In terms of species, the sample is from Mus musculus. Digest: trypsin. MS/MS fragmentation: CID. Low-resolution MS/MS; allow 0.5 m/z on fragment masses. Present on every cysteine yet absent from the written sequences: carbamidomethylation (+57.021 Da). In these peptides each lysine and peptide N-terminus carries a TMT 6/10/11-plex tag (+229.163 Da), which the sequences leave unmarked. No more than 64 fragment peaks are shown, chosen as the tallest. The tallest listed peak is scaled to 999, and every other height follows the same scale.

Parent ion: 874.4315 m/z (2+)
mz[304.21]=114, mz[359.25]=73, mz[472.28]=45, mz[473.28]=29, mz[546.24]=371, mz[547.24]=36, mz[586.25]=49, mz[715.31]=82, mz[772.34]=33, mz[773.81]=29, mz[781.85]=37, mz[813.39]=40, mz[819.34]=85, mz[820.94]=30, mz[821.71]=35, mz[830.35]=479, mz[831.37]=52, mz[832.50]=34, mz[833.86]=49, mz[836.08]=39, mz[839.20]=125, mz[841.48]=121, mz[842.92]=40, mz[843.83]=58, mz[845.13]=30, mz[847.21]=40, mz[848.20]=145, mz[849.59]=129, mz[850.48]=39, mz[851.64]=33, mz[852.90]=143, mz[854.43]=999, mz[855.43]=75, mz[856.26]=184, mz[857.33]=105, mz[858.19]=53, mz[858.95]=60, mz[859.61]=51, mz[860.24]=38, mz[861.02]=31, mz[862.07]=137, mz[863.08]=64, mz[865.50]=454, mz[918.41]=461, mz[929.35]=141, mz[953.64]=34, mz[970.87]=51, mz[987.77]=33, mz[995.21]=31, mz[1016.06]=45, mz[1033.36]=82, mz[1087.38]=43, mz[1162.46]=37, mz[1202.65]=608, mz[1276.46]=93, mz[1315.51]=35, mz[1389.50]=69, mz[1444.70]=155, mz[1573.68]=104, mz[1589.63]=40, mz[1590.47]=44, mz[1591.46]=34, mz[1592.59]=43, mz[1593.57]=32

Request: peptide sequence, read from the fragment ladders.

Precursor at m/z 874.4315 and 2+, hence neutral mass 1746.848 Da.

The y series is read from the C-terminus and starts from water plus a proton (19.018):
y2 304.21: +285.19 = tentatively E + R, or V + W, order unknown
y4 546.24: +242.03 = tentatively E + L/I, or N + Q, order unknown
y? 819.34: +273.10 = tentatively C(+57.02) + L/I, or S + W, order unknown
y? 918.41: +99.07 = V
y? 1033.36: +114.95 = D
y? 1162.46: +129.10 = E
y? 1276.46: +114.00 = N
y? 1389.50: +113.04 = L/I
From the final y ion to the full peptide (MH+): 358.36 = E with the terminal +229.16

b ladder as read from the N-terminus, with a proton (1.007) as the base:
b1 359.25: +358.24 = E with the terminal +229.16
b2 472.28: +113.03 = L/I
b3 586.25: +113.97 = N
b4 715.31: +129.06 = E
b5 830.35: +115.04 = D
b6 929.35: +99.00 = V
b8 1087.38: +158.03 = tentatively A + S, or G + T, order unknown
b9 1202.65: +115.27 = D
b10 1315.51: +112.86 = L/I
b11 1444.70: +129.19 = E
b12 1573.68: +128.98 = E
Whole peptide (MH+, less water) minus the last b ion: 156.17 = R

That gives ELNEDV[158.03 Da]DLEER; these steps do not settle the rest. Each L may be isoleucine.

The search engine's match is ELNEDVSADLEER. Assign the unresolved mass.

Gap 158.03 -> SA (158.069)
The whole peptide comes to 1746.847 Da, against 1746.848 measured.

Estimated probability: 0.99
Peak labels: y2 = 304.21, b1 = 359.25, b2 = 472.28, y4 = 546.24, y4+i = 547.24, b3 = 586.25, b4 = 715.31, b5-17 = 813.39, y7 = 819.34, b5 = 830.35, b5+i = 831.37, parent-18^2 = 865.50, y8 = 918.41, b6 = 929.35, y9 = 1033.36, b8 = 1087.38, y10 = 1162.46, b9 = 1202.65, y11 = 1276.46, b10 = 1315.51, y12 = 1389.50, b11 = 1444.70, b12 = 1573.68